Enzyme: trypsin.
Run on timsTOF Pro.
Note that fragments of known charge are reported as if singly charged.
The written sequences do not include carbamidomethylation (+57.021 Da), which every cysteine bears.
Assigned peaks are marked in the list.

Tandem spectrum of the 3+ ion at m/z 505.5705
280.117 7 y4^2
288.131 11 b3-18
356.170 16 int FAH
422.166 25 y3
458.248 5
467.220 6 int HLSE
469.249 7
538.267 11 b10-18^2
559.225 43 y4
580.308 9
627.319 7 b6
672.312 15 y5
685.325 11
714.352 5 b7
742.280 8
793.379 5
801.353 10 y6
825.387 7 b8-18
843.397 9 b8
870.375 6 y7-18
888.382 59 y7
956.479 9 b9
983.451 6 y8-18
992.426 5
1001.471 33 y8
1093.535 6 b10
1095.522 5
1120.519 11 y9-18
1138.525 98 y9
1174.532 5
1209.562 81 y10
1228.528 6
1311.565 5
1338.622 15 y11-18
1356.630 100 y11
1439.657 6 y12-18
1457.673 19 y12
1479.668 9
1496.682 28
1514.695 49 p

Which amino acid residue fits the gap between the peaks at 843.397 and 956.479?
The gap equals 113.082 and corresponds to leucine or isoleucine (L/I), which has a residue mass of 113.084.

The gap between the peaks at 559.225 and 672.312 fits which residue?
The gap amounts to 113.087; the matching residue is leucine or isoleucine (L/I) at residue mass 113.084.

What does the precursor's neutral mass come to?
Evaluating 3 × (m/z − 1.00728) gives 1513.690 Da.

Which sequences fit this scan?
GTFAHLSELHCDK (secure)